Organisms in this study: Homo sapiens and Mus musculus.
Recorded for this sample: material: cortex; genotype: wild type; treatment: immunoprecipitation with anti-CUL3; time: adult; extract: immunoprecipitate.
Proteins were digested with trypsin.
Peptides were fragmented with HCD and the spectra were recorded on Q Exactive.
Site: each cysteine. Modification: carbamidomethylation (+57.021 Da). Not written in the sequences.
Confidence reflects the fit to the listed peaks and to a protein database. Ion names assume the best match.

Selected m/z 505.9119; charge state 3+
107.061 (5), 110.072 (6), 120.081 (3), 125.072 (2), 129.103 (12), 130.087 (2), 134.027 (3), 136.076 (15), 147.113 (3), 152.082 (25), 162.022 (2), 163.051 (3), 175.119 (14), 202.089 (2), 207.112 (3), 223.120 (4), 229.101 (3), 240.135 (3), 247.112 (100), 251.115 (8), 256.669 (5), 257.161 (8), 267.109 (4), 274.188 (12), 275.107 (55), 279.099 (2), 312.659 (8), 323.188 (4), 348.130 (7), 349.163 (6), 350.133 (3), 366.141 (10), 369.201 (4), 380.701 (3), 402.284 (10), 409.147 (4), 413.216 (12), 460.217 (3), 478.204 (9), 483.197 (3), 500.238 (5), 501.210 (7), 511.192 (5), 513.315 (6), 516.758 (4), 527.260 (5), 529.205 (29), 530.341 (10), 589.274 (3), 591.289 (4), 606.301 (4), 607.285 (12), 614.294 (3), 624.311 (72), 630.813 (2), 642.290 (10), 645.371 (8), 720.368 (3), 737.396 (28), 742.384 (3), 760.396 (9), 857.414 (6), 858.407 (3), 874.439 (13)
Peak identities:
175.119 y1
274.188 y2
402.284 y3
530.341 y4
645.371 y5
323.188 y5²⁺
760.396 y6
380.701 y6²⁺
874.439 y7
251.115 b2
366.141 b3
529.205 b4
642.290 b5
257.161 y2-NH3
513.315 y4-NH3
742.384 y6-H2O
857.414 y7-NH3
624.311 y10-H2O²⁺
348.130 b3-H2O
511.192 b4-H2O
152.082 a1
223.120 a2
501.210 a4
614.294 a5
500.238 prec-NH3³⁺
279.099 internal-DY
350.133 internal-ADY
110.072 H immonium
136.076 Y immonium
Peptide: [+42.0106]-HADYLNDDQKVR
Est. probability: 85%
PTMs: acetylation on the N-terminus; Explained intensity: 49%; Bonds covered: 10 of 11; Residues whose order the peaks leave open: H1-A2